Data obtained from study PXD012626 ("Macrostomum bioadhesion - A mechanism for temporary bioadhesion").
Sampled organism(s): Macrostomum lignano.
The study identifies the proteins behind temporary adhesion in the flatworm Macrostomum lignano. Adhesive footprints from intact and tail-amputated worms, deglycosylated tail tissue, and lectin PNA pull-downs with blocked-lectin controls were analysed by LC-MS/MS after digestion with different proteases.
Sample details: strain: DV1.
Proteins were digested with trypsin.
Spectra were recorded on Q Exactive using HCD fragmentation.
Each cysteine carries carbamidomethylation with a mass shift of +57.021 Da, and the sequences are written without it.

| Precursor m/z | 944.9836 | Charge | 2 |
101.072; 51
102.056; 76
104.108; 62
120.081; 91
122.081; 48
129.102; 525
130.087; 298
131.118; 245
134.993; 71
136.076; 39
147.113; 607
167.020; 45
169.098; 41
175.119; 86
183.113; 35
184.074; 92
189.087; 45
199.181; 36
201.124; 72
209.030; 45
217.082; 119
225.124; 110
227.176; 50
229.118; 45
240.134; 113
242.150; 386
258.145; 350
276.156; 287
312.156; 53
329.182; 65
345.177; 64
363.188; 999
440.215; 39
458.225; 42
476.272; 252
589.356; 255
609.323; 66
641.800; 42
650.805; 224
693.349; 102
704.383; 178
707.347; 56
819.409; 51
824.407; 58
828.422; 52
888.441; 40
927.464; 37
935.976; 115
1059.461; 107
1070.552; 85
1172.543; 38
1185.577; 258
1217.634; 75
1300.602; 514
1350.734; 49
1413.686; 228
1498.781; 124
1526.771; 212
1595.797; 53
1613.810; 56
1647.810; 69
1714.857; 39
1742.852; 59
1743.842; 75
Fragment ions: 147.113 is y1 +K, 276.156 is y2 +E, 363.188 is y3 +S, 476.272 is y4 +L, 589.356 is y5 +L, 704.383 is y6 +D, 819.409 is y7 +D, 1217.634 is y10 +RLE, 609.323 is y10++, 1647.810 is y14, 824.407 is y14++, 888.441 is y15++ +Q, 242.150 is b2 +LQ, 329.182 is b3 +S, 458.225 is b4 +E, 828.422 is b7 +VDR, 1070.552 is b9 +LE, 1185.577 is b10 +D, 1300.602 is b11 +D, 650.805 is b11++, 1413.686 is b12 +L, 707.347 is b12++, 1526.771 is b13 +L, 1613.810 is b14 +S, 1742.852 is b15 +E, 129.102 is y1-H2O, 130.087 is y1-NH3, 258.145 is y2-H2O, 345.177 is y3-H2O, 225.124 is b2-NH3, 312.156 is b3-NH3, 440.215 is b4-H2O, 641.800 is b11-H2O++, 1595.797 is b14-H2O, 1498.781 is a13, 1714.857 is a15, 935.976 is prec-H2O++, 183.113 is int. LS-H2O, 189.087 is int. SE-CO, 199.181 is int. LL-CO, 201.124 is int. LS, 217.082 is int. SE, 227.176 is int. LL, 229.118 is int. EV, 101.072 is imm Q, 102.056 is imm E, 1743.842 is b15 isotope
Sequence: LQSEVDRLEDDLLSEK
Confidence: very high, 99%
Molecular formula: C79H133N21O32; Theoretical neutral mass: 1887.9426 Da; Intensity explained: 85%